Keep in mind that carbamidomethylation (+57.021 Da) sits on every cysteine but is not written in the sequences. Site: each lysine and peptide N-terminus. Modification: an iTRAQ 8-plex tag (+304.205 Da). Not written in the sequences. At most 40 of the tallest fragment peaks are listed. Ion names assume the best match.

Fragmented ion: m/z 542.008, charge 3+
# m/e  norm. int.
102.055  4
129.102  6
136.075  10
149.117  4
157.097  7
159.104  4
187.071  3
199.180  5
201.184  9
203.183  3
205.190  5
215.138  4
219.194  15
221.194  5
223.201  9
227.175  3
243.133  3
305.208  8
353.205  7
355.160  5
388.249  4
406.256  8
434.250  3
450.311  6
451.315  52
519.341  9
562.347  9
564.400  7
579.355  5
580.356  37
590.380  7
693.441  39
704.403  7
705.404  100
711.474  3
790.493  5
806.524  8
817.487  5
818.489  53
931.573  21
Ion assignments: E immonium at 102.055, int(AD) at 187.071, int(II-CO) at 199.180, int(LE-CO) at 215.138, int(II) at 227.175, int(LE) at 243.133, whole tag at 305.208, b1 at 406.256, y1 at 451.315, b2 at 519.341, y2-H2O at 562.347, y2 at 580.356, b3 at 590.380, y3 at 693.441, b4 at 705.404, a5 at 790.493, y4 at 806.524, b5 at 818.489, b6 at 931.573
Interpretation: TLADIILEK
Assignment confidence: 0.99
Chemical formula: C60[13C]14H130N16[15N]2O21
Calculated monoisotopic mass: 1623.0068 Da
Share of listed intensity explained: 75%
Bond coverage: 8 of 8
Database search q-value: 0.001
Stretches of unproven order: none

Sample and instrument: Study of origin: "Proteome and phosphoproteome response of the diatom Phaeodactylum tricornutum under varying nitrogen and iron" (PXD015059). Material from Phaeodactylum tricornutum was analysed. Recorded for this sample: material: cells. The proteins underwent trypsin digestion. Tandem mass spectra were obtained on LTQ Orbitrap Velos.